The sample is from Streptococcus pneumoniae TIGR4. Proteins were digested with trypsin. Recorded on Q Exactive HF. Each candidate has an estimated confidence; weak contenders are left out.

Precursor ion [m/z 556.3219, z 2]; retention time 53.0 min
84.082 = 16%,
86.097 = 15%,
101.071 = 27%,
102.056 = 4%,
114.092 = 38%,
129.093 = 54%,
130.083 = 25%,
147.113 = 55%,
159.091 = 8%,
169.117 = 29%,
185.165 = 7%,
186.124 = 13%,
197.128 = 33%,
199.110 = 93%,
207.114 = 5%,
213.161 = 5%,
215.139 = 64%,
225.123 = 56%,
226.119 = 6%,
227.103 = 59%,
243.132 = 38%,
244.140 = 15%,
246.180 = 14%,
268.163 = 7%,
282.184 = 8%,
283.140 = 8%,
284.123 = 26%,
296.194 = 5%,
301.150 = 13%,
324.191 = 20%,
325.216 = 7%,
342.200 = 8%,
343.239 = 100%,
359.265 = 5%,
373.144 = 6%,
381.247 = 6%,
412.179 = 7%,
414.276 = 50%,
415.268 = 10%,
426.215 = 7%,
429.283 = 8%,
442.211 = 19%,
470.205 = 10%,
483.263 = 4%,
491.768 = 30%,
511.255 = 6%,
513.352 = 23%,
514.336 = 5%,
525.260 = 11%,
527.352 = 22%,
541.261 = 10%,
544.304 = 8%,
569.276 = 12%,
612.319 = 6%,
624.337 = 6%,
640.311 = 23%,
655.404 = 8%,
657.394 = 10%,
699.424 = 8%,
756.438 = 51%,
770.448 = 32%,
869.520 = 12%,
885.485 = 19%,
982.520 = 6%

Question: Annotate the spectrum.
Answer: 147.113 y1 | 246.180 y2 | 359.265 y3 | 527.352 y5 | 655.404 y7 | 770.448 y8 | 869.520 y9 | 243.132 b2 | 342.200 b3 | 130.083 y1-NH3 | 225.123 b2-H2O | 324.191 b3-H2O | 102.056 a1 | 215.139 a2 | 226.119 int(GAP) | 381.247 int(PALV) | 84.082 immonium K-NH3 | 86.097 immonium L/I

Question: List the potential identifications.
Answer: ELVDGAPALVK (0.99)

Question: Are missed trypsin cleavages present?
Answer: No site was missed.

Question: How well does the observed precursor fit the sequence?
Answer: The mass error is +0.7 ppm, as the calculated m/z is 556.3215.